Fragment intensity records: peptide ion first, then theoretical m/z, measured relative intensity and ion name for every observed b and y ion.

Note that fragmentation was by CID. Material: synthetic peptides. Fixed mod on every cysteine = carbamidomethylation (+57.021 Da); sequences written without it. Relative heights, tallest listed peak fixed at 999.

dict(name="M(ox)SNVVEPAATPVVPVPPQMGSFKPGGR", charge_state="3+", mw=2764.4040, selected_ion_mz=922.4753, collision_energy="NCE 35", peaks=[(349.118, 30, "b(3)"), (386.215, 20, "y(4)"), (403.219, 10, "y(8)²⁺"), (448.186, 100, "b(4)"), (532.769, 10, "y(10)²⁺"), (547.254, 60, "b(5)"), (629.822, 270, "y(12)²⁺"), (676.297, 100, "b(6)"), (679.356, 20, "y(13)²⁺"), (727.882, 210, "y(14)²⁺"), (748.410, 10, "y(7)"), (777.417, 40, "y(15)²⁺"), (805.432, 10, "y(8)"), (826.951, 10, "y(16)²⁺"), (844.387, 20, "b(8)"), (875.477, 190, "y(17)²⁺"), (961.519, 60, "y(19)²⁺"), (997.038, 30, "y(20)²⁺"), (1016.472, 60, "b(10)"), (1045.564, 999, "y(21)²⁺"), (1110.086, 589, "y(22)²⁺"), (1159.620, 639, "y(23)²⁺"), (1190.606, 10, "b(23)²⁺"), (1209.154, 100, "y(24)²⁺"), (1212.593, 30, "b(12)"), (1239.132, 20, "b(24)²⁺"), (1258.636, 50, "y(12)"), (1266.176, 70, "y(25)²⁺"), (1267.643, 30, "b(25)²⁺"), (1296.153, 10, "b(26)²⁺"), (1309.692, 30, "y(26)²⁺"), (1311.661, 50, "b(13)"), (1454.757, 40, "y(14)"), (1507.782, 30, "b(15)")])

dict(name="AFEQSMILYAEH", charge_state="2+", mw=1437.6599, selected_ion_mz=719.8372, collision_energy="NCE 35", peaks=[(219.113, 51, "b(2)"), (285.119, 51, "y(2)"), (348.155, 51, "b(3)"), (356.156, 359, "y(3)"), (476.214, 102, "b(4)"), (519.220, 999, "y(4)"), (546.263, 51, "y(9)²⁺"), (563.246, 128, "b(5)"), (610.784, 205, "y(10)²⁺"), (632.304, 897, "y(5)"), (684.319, 154, "y(11)²⁺"), (694.286, 307, "b(6)"), (745.388, 589, "y(6)"), (807.371, 359, "b(7)"), (876.428, 359, "y(7)"), (920.455, 538, "b(8)"), (963.460, 487, "y(8)"), (1083.518, 384, "b(9)"), (1091.519, 230, "y(9)"), (1154.555, 77, "b(10)"), (1220.562, 102, "y(10)"), (1283.598, 102, "b(11)")])

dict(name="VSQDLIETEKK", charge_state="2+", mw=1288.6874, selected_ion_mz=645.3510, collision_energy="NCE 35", peaks=[(275.208, 320, "y(2)"), (315.166, 20, "b(3)"), (404.250, 40, "y(3)"), (430.193, 170, "b(4)"), (488.271, 50, "y(8)²⁺"), (505.298, 330, "y(4)"), (543.277, 679, "b(5)"), (552.301, 330, "y(9)²⁺"), (595.817, 999, "y(10)²⁺"), (634.341, 519, "y(5)"), (656.361, 50, "b(6)"), (747.425, 609, "y(6)"), (785.404, 100, "b(7)"), (860.509, 460, "y(7)"), (886.452, 30, "b(8)"), (975.536, 500, "y(8)"), (1015.494, 170, "b(9)"), (1103.594, 160, "y(9)"), (1143.589, 40, "b(10)"), (1190.626, 40, "y(10)")])

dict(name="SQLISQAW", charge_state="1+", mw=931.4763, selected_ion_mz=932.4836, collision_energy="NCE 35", peaks=[(276.134, 10, "y(2)"), (329.182, 90, "b(3)"), (404.193, 30, "y(3)"), (442.266, 160, "b(4)"), (491.225, 120, "y(4)"), (529.298, 40, "b(5)"), (604.309, 80, "y(5)"), (657.357, 270, "b(6)"), (717.393, 110, "y(6)"), (728.394, 999, "b(7)")])